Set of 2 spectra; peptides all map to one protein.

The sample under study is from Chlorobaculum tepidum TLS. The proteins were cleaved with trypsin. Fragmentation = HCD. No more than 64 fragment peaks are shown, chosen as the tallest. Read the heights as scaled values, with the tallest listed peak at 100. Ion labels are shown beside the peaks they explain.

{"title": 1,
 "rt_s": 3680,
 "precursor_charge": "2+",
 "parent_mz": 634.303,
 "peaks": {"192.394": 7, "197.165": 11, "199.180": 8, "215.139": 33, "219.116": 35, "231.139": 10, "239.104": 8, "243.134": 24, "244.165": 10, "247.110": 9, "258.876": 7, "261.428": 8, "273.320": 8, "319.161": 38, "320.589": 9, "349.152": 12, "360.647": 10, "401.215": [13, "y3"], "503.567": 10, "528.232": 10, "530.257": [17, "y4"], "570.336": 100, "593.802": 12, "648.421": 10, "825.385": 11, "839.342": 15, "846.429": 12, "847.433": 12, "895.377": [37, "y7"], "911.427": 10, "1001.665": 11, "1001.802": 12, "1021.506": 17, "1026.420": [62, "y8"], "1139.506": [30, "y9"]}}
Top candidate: KLMSYDEPER
Assignment confidence: 0.99

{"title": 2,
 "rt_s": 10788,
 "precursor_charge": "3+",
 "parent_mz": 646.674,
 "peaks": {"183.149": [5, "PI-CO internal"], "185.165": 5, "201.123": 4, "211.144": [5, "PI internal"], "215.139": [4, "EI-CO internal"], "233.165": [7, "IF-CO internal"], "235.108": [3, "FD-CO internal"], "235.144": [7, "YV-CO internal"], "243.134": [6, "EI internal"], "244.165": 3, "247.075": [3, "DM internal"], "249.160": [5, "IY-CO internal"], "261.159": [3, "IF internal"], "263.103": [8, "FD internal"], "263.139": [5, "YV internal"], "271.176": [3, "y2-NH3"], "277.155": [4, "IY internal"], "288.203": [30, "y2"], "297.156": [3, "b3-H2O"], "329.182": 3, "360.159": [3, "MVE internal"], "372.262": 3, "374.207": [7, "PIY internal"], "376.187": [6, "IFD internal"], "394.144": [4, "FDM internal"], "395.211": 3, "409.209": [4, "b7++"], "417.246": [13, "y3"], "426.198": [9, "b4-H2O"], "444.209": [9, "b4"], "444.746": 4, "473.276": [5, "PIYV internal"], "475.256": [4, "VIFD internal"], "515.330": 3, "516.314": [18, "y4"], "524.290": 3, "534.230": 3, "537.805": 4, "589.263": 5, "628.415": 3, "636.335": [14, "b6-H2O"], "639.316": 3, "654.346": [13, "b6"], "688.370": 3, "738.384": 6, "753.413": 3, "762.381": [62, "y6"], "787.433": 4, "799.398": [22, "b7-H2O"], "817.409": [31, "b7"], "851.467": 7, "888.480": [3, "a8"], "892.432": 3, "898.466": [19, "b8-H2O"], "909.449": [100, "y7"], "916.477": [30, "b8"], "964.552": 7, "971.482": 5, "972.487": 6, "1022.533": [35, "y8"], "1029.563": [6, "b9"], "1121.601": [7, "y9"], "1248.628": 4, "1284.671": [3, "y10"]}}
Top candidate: EGKEPIYVIFDMVEIR
Assignment confidence: 0.99

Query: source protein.
Uncharacterized protein (CT1940, Q8KB51).

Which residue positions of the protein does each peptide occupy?
EGKEPIYVIFDMVEIR (105-120), KLMSYDEPER (440-449).

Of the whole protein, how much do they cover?
The covered part amounts to 26 of 680 residues (4%).